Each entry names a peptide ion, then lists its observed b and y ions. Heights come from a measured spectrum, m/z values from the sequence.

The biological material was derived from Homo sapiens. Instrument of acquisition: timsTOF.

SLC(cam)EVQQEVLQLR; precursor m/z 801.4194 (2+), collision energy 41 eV
> 361.154 847 b3+
> 416.262 939 y3+
> 490.197 1000 b4+
> 529.346 306 y4+
> 589.265 908 b5+
> 628.414 847 y5+
> 757.457 827 y6+
> 885.515 571 y7+
> 1013.574 582 y8+
> 1112.642 633 y9+

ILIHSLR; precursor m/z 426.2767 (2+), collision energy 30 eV
> 227.175 132 b2+
> 288.203 298 y2+
> 375.235 298 y3+
> 512.294 1000 y4+
> 625.378 520 y5+
> 738.462 328 y6+

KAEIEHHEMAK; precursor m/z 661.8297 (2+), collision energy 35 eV
> 615.292 314 y5+
> 752.351 857 y6+
> 881.393 343 y7+
> 974.469 628 b8+
> 994.477 571 y8+
> 1105.510 819 b9+
> 1123.520 1000 y9+
> 1176.547 219 b10+
> 1194.557 448 y10+

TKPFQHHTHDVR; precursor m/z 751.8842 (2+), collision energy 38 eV
> 274.187 1000 y2+
> 389.214 876 y3+
> 526.273 471 y4+
> 602.330 322 b5+
> 627.321 645 y5+
> 739.389 438 b6+
> 764.380 182 y6+
> 901.439 74 y7+
> 1029.497 380 y8+
> 1176.566 380 y9+
> 1229.581 479 b10+
> 1273.619 438 y10+

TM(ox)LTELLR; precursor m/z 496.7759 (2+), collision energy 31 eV
> 288.203 740 y2+
> 401.287 1000 y3+
> 592.265 410 b5+
> 631.377 670 y5+
> 705.349 630 b6+
> 744.461 410 y6+
> 818.433 690 b7+
> 891.497 690 y7+

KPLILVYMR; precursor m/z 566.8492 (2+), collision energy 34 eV
> 452.323 555 b4+
> 469.223 594 y3+
> 565.407 227 b5+
> 568.291 1000 y4+
> 681.375 773 y5+
> 794.459 594 y6+
> 907.543 633 y7+
> 1004.596 1000 y8+

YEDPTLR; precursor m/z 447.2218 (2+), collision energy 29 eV
> 288.203 393 y2+
> 293.113 231 b2+
> 389.251 142 y3+
> 408.140 167 b3+
> 486.303 1000 y4+
> 601.330 326 y5+
> 730.373 178 y6+

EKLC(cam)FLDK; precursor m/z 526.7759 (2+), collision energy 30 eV
> 262.140 638 y2+
> 371.229 379 b3+
> 375.224 922 y3+
> 522.292 586 y4+
> 531.260 371 b4+
> 678.328 396 b5+
> 682.323 586 y5+
> 791.412 535 b6+
> 795.407 991 y6+
> 906.439 1000 b7+
> 923.502 405 y7+

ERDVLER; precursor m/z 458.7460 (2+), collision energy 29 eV
> 401.178 687 b3+
> 417.246 870 y3+
> 516.314 824 y4+
> 613.330 573 b5+
> 631.341 473 y5+
> 742.373 1000 b6+
> 787.442 511 y6+

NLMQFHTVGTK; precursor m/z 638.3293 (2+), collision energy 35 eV
> 305.182 371 y3+
> 359.175 76 b3+
> 404.250 515 y4+
> 487.233 500 b4+
> 505.298 591 y5+
> 634.302 212 b5+
> 642.357 1000 y6+
> 789.425 500 y7+
> 872.408 561 b7+
> 917.484 379 y8+
> 971.477 250 b8+
> 1028.498 614 b9+
> 1048.524 886 y9+

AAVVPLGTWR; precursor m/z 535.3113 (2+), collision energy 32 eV
> 242.150 114 b3+
> 361.198 109 y2+
> 519.267 270 y4+
> 632.352 222 y5+
> 729.404 1000 y6+
> 828.473 154 y7+
> 927.541 44 y8+
> 998.578 84 y9+